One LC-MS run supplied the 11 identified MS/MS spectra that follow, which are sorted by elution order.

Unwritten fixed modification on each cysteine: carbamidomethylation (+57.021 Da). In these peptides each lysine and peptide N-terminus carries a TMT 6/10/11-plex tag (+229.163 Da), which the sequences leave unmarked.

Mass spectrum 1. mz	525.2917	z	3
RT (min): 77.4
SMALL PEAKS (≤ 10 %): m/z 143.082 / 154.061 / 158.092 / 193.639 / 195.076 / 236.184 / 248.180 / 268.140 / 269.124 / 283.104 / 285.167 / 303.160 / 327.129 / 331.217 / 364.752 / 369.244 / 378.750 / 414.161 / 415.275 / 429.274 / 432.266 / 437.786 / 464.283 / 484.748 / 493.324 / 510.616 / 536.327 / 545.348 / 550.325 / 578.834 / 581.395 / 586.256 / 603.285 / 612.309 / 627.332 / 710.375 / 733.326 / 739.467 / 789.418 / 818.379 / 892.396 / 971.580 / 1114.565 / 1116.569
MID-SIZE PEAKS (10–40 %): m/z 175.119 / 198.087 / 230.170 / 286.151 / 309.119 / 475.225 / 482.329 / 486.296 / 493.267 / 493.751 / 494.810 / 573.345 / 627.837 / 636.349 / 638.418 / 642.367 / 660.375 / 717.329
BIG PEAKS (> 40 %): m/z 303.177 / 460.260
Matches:
1) RLVGTTNQGDQR (confidence 99%)
Theoretical neutral mass: 1572.8535 Da
Precursor mass error: -0.1 ppm
Source protein: Helicase SRCAP (SRCAP, Q6ZRS2)
Measured neutral mass: 1572.853 Da
What each peak is: [(158.092, "y1-NH3"), (175.119, "y1"), (193.639, "b1 2+"), (230.170, "whole tag"), (285.167, "y2-H2O"), (286.151, "y2-NH3"), (303.177, "y2"), (378.750, "b5 2+"), (429.274, "b6 2+"), (475.225, "y4"), (482.329, "b2-NH3"), (486.296, "b7 2+"), (550.325, "b8 2+"), (578.834, "b9 2+"), (581.395, "b3-NH3"), (586.256, "y5-NH3"), (603.285, "y5"), (627.837, "b10-NH3 2+"), (636.349, "b10 2+"), (638.418, "b4-NH3"), (717.329, "y6"), (739.467, "b5-NH3"), (818.379, "y7"), (971.580, "b7")]

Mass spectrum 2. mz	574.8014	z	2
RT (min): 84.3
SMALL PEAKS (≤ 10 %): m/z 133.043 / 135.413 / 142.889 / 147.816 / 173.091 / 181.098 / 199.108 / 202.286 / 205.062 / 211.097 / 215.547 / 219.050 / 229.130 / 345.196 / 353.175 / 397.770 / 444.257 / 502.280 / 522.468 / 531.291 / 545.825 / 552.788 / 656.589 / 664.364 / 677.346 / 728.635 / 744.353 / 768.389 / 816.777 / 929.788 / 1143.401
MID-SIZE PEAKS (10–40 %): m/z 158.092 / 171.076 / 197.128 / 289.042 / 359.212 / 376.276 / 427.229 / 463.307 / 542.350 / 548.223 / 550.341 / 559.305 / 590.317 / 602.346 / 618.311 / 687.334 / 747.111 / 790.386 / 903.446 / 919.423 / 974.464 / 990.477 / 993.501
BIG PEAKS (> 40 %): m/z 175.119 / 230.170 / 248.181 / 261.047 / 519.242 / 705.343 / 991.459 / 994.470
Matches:
1) ECVSPTAR (confidence 99%)
Theoretical neutral mass: 1147.5858 Da
Precursor mass error: +2.1 ppm
Source protein: Oxysterol-binding protein-related protein 5 (OSBPL5, Q9H0X9)
Measured neutral mass: 1147.588 Da
What each peak is: [(133.043, "immonium C(cam)"), (158.092, "y1-NH3"), (175.119, "y1"), (229.130, "y2-NH3"), (230.170, "whole tag"), (359.212, "b1"), (427.229, "y4-NH3"), (444.257, "y4"), (519.242, "b2"), (531.291, "y5"), (590.317, "a3"), (618.311, "b3"), (677.346, "a4"), (687.334, "b4-H2O"), (705.343, "b4"), (790.386, "y7"), (903.446, "b6")]

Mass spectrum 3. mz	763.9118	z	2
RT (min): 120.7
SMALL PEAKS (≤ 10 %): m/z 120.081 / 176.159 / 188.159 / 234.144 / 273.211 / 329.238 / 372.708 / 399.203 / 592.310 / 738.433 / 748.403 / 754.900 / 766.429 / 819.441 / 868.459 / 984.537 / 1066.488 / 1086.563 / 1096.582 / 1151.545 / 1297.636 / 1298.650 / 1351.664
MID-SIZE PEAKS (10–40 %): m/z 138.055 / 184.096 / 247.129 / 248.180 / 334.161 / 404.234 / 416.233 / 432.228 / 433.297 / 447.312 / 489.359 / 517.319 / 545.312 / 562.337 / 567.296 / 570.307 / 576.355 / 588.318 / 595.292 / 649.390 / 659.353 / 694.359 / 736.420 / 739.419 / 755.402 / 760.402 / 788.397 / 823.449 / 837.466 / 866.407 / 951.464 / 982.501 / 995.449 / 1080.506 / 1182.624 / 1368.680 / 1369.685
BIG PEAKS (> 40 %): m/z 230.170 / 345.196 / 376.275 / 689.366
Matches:
1) DSLNEYEAK (confidence 99%)
Theoretical neutral mass: 1525.8030 Da
Precursor mass error: +4.0 ppm
Source protein: Laminin subunit alpha-3 (LAMA3, Q16787)
Measured neutral mass: 1525.809 Da
What each peak is: [(230.170, "whole tag"), (345.196, "b1"), (376.275, "y1"), (404.234, "a2"), (432.228, "b2"), (447.312, "y2"), (517.319, "a3"), (545.312, "b3"), (576.355, "y3"), (659.353, "b4"), (739.419, "y4"), (754.900, "p-H2O 2+"), (760.402, "a5"), (788.397, "b5"), (868.459, "y5"), (951.464, "b6"), (982.501, "y6"), (1080.506, "b7"), (1151.545, "b8"), (1182.624, "y8")]

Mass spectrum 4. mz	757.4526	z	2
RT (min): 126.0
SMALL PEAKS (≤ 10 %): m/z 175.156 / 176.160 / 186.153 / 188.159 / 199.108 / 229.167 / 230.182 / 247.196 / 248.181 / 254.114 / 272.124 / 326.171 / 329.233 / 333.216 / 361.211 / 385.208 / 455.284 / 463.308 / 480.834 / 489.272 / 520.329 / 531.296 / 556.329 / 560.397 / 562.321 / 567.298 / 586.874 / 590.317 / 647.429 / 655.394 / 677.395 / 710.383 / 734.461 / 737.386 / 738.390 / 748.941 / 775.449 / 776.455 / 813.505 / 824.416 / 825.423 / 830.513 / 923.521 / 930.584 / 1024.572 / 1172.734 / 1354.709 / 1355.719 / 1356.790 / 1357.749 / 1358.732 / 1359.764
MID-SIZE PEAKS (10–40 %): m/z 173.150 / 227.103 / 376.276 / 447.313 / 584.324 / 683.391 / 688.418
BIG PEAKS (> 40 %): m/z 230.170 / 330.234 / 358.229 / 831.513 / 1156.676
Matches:
1) QPEVPSSLAK (confidence 99%)
Theoretical neutral mass: 1512.8917 Da
Precursor mass error: -0.7 ppm
Source protein: Protein Niban 1 (NIBAN1, Q9BZQ8)
Measured neutral mass: 1512.891 Da
What each peak is: [(199.108, "internal PE-CO"), (227.103, "internal PE"), (230.170, "whole tag"), (254.114, "internal PSS-H2O"), (272.124, "internal PSS"), (326.171, "internal PEV"), (330.234, "a1"), (358.229, "b1"), (376.276, "y1"), (385.208, "internal PSSL"), (447.313, "y2"), (455.284, "b2"), (556.329, "a3"), (560.397, "y3"), (567.298, "b3-NH3"), (584.324, "b3"), (647.429, "y4"), (655.394, "a4"), (683.391, "b4"), (734.461, "y5"), (748.941, "p-NH3 2+"), (813.505, "y6-H2O"), (831.513, "y6"), (930.584, "y7"), (1156.676, "y9")]

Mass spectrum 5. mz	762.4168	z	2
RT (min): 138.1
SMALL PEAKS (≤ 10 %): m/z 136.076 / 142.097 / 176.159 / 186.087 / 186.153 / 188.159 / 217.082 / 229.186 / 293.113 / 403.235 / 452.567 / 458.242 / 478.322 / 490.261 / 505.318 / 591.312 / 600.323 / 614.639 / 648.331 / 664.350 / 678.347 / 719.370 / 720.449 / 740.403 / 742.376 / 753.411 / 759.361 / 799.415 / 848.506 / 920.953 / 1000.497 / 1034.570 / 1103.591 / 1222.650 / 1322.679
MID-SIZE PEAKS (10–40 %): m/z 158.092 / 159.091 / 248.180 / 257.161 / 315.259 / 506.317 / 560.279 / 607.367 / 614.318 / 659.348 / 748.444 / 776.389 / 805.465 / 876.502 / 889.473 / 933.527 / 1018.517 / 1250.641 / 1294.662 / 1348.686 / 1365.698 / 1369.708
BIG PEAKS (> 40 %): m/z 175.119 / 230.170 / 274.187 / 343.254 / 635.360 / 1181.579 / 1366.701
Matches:
1) LYEIGAGTSEVR (confidence 99%)
Theoretical neutral mass: 1522.8194 Da
Precursor mass error: -0.2 ppm
Source protein: Isovaleryl-CoA dehydrogenase, mitochondrial (IVD, P26440)
Measured neutral mass: 1522.819 Da
What each peak is: [(136.076, "immonium Y"), (158.092, "y1-NH3"), (175.119, "y1"), (186.087, "internal GAG"), (217.082, "internal SE"), (230.170, "whole tag"), (257.161, "y2-NH3"), (274.187, "y2"), (293.113, "internal YE"), (315.259, "a1"), (343.254, "b1"), (478.322, "a2"), (490.261, "y4"), (506.317, "b2"), (591.312, "y5"), (607.367, "a3"), (635.360, "b3"), (648.331, "y6"), (719.370, "y7"), (720.449, "a4"), (748.444, "b4"), (753.411, "p-H2O 2+"), (759.361, "y8-NH3"), (776.389, "y8"), (805.465, "b5"), (848.506, "a6"), (876.502, "b6"), (889.473, "y9"), (933.527, "b7"), (1000.497, "y10-H2O"), (1018.517, "y10"), (1034.570, "b8"), (1103.591, "b9-H2O"), (1181.579, "y11"), (1222.650, "a10"), (1250.641, "b10")]

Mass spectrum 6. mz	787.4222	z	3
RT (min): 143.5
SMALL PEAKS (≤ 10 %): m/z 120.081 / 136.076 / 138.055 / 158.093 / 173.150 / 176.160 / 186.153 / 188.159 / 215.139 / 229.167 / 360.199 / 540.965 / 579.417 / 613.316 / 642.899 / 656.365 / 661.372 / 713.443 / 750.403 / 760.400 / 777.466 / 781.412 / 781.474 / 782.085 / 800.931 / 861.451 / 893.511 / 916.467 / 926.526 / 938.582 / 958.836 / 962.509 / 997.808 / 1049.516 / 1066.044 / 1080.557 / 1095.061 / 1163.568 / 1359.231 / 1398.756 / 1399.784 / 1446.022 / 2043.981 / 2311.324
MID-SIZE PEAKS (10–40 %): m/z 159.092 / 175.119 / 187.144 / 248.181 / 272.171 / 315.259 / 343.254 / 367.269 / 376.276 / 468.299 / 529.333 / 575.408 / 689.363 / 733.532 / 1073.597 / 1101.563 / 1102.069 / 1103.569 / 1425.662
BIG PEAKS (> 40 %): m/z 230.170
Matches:
1) LWCATTSNFDSDKK (confidence 99%)
Theoretical neutral mass: 2359.2451 Da
Precursor mass error: -0.1 ppm
Source protein: Matrix metalloproteinase-9 (MMP9, P14780)
Measured neutral mass: 2359.245 Da
What each peak is: [(120.081, "immonium F"), (159.092, "immonium W"), (230.170, "whole tag"), (315.259, "a1"), (343.254, "b1"), (367.269, "y2 2+"), (376.276, "y1"), (468.299, "y4 2+"), (529.333, "b2"), (656.365, "y7 2+"), (661.372, "a3"), (689.363, "b3"), (733.532, "y2"), (750.403, "y9 2+"), (760.400, "b4"), (781.412, "p-H2O 3+"), (800.931, "y10 2+"), (861.451, "b5"), (916.467, "y12 2+"), (1049.516, "b7"), (1163.568, "b8"), (1398.756, "y8"), (1425.662, "b10")]

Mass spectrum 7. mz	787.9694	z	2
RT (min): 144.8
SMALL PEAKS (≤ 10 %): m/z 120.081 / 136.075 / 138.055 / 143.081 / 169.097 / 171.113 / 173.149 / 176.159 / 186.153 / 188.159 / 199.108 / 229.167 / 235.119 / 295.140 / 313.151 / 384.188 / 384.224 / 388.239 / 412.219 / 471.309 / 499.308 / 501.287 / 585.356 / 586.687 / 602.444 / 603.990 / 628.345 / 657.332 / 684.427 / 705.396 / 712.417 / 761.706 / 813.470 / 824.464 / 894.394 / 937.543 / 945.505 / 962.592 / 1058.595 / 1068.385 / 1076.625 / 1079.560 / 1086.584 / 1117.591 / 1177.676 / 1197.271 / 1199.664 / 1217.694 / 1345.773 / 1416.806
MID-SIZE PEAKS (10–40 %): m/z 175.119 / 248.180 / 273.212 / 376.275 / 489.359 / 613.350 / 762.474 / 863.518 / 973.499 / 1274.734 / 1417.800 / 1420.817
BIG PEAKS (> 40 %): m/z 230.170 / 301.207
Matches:
1) APTNVTCILK (confidence 99%)
Theoretical neutral mass: 1573.9267 Da
Precursor mass error: -1.6 ppm
Source protein: von Willebrand factor A domain-containing protein 8 (VWA8, A3KMH1)
Measured neutral mass: 1573.924 Da
What each peak is: [(171.113, "internal PT-CO"), (199.108, "internal PT"), (230.170, "whole tag"), (273.212, "a1"), (295.140, "internal PTN-H2O"), (301.207, "b1"), (313.151, "internal PTN"), (376.275, "y1"), (412.219, "internal PTNV"), (471.309, "a3"), (489.359, "y2"), (499.308, "b3"), (585.356, "a4"), (602.444, "y3"), (613.350, "b4"), (684.427, "a5"), (712.417, "b5"), (762.474, "y4"), (813.470, "b6"), (863.518, "y5"), (945.505, "a7"), (962.592, "y6"), (973.499, "b7"), (1076.625, "y7"), (1086.584, "b8"), (1177.676, "y8"), (1199.664, "b9"), (1274.734, "y9")]

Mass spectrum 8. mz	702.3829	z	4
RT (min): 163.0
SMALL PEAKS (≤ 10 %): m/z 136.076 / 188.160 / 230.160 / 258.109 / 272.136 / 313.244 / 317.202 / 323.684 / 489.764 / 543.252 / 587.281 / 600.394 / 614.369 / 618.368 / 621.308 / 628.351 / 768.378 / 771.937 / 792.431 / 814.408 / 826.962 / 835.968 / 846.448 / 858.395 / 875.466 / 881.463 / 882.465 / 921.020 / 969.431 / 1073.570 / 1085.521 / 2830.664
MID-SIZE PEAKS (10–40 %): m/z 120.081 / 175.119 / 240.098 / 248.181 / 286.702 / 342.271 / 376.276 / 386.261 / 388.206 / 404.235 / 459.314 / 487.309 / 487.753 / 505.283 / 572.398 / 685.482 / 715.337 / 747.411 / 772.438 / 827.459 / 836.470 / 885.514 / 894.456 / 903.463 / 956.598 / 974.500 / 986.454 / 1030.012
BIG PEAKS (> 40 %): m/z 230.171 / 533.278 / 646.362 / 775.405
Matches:
1) SSEIEQAVQSLDRNGVDLLM(+15.99)K (confidence 90%)
Theoretical neutral mass: 2805.4948 Da
Precursor mass error: +2.7 ppm
Source protein: Actin-related protein 2/3 complex subunit 5-like protein (ARPC5L, Q9BPX5)
Measured neutral mass: 2805.502 Da
What each peak is: [(230.171, "whole tag"), (317.202, "b1"), (376.276, "y1"), (404.235, "b2"), (459.314, "y2-CH4SO"), (505.283, "a3"), (533.278, "b3"), (572.398, "y3-CH4SO"), (618.368, "a4"), (628.351, "b4-H2O"), (646.362, "b4"), (685.482, "y4-CH4SO"), (747.411, "a5"), (775.405, "b5"), (875.466, "a6"), (903.463, "b6"), (956.598, "y7-CH4SO"), (974.500, "b7"), (1073.570, "b8")]

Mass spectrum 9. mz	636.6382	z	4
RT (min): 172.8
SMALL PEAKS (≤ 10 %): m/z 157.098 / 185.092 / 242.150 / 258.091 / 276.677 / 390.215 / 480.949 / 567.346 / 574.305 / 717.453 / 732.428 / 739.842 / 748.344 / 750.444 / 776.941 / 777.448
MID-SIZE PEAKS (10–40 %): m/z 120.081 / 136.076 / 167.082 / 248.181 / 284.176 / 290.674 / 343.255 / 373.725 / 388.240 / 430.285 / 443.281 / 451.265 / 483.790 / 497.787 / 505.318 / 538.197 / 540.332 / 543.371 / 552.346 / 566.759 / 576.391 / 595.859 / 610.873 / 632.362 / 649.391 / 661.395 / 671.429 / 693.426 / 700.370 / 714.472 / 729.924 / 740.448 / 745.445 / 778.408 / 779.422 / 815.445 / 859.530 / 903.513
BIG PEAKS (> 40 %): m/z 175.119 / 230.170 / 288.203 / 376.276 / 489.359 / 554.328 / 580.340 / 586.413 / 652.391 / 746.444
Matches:
1) VNHIGPFLLTHLLLPCLK (confidence 99%)
Theoretical neutral mass: 2542.5227 Da
Precursor mass error: +0.4 ppm
Source protein: Dehydrogenase/reductase SDR family member 13 (DHRS13, Q6UX07)
Measured neutral mass: 2542.524 Da
What each peak is: [(120.081, "immonium F"), (230.170, "whole tag"), (258.091, "internal PC"), (290.674, "b3 2+"), (373.725, "y4 2+"), (376.276, "y1"), (443.281, "b2"), (489.359, "y2"), (497.787, "b7 2+"), (552.346, "a3"), (554.328, "b8 2+"), (580.340, "b3"), (610.873, "b9 2+"), (632.362, "y3-NH3"), (649.391, "y3"), (652.391, "b10-H2O 2+"), (661.395, "b10 2+"), (693.426, "b4"), (729.924, "b11 2+"), (746.444, "y4"), (750.444, "b5"), (859.530, "y5")]

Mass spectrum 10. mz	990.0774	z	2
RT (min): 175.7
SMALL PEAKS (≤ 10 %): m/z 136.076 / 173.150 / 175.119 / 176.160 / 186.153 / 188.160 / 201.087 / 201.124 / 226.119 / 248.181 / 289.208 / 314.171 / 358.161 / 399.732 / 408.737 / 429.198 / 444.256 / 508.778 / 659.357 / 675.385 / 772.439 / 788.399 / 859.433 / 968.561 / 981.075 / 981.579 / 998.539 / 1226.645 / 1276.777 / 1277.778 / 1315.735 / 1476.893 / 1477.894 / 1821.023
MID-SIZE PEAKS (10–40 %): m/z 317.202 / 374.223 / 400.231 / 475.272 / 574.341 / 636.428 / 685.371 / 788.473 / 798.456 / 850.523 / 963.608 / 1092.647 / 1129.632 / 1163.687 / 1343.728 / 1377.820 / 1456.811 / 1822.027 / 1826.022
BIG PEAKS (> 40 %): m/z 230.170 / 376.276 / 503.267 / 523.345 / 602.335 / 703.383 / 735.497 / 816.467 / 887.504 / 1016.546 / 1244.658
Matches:
1) SGEVTLAEIDVIFK (confidence 99%)
Theoretical neutral mass: 1978.1392 Da
Precursor mass error: +0.5 ppm
Source protein: E3 ubiquitin-protein ligase RNF213 (RNF213, Q63HN8)
Measured neutral mass: 1978.140 Da
What each peak is: [(201.087, "internal AE"), (201.124, "internal VT"), (230.170, "whole tag"), (289.208, "a1"), (314.171, "internal LAE"), (317.202, "b1"), (358.161, "internal EID"), (374.223, "b2"), (376.276, "y1"), (429.198, "internal AEID"), (475.272, "a3"), (503.267, "b3"), (523.345, "y2"), (574.341, "a4"), (602.335, "b4"), (636.428, "y3"), (675.385, "a5"), (685.371, "b5-H2O"), (703.383, "b5"), (735.497, "y4"), (788.473, "a6"), (798.456, "b6-H2O"), (816.467, "b6"), (850.523, "y5"), (887.504, "b7"), (963.608, "y6"), (981.075, "p-H2O 2+"), (981.579, "p-H2O 2+ isotope"), (998.539, "b8-H2O"), (1016.546, "b8"), (1092.647, "y7"), (1129.632, "b9"), (1163.687, "y8"), (1226.645, "b10-H2O"), (1244.658, "b10"), (1276.777, "y9"), (1277.778, "y9 isotope"), (1315.735, "a11"), (1343.728, "b11"), (1377.820, "y10"), (1456.811, "b12"), (1476.893, "y11"), (1477.894, "y11 isotope")]

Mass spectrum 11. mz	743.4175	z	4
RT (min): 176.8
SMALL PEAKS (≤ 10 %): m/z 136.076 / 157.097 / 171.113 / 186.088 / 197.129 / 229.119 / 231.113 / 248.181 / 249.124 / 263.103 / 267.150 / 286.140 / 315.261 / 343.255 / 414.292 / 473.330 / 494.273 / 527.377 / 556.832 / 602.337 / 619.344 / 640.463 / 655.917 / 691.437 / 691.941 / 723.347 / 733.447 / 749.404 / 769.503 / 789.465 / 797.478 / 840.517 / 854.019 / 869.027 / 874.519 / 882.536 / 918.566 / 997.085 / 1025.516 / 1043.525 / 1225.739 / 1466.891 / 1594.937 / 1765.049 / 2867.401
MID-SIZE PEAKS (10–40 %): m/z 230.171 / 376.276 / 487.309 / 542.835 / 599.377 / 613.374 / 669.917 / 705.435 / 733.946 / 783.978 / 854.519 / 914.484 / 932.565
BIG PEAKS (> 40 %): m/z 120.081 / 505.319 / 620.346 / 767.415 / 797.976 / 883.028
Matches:
1) LAIIEYM(+15.99)PLLAGQLGVEFFDEK (confidence 90%)
Theoretical neutral mass: 2969.6230 Da
Precursor mass error: +6.0 ppm
Measured neutral mass: 2969.641 Da
What each peak is: [(120.081, "immonium F"), (136.076, "immonium Y"), (230.171, "whole tag"), (286.140, "internal GVE"), (315.261, "a1"), (343.255, "b1"), (376.276, "y1"), (414.292, "b2"), (487.309, "y2-H2O"), (505.319, "y2"), (527.377, "b3"), (602.337, "y3-H2O"), (620.346, "y3"), (640.463, "b4"), (749.404, "y4-H2O"), (767.415, "y4"), (769.503, "b5"), (914.484, "y5"), (932.565, "b6"), (1025.516, "y6-H2O"), (1043.525, "y6"), (1225.739, "b9-CH4SO"), (1466.891, "b12-CH4SO"), (1594.937, "b13-CH4SO"), (1765.049, "b15-CH4SO")]

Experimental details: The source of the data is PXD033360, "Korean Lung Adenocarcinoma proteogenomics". This sample is of Homo sapiens origin. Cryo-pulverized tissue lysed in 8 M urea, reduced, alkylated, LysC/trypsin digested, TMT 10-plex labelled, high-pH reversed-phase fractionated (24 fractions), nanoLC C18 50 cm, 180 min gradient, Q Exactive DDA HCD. Sample details: material: lung tissue; clinical group: never-smoker lung adenocarcinoma without EGFR or ALK alteration; extract: tryptic peptides, high-pH reversed-phase fraction, global proteome; fraction: 17. For digestion, trypsin was used. Fragment spectra were generated by HCD and measured on Q Exactive.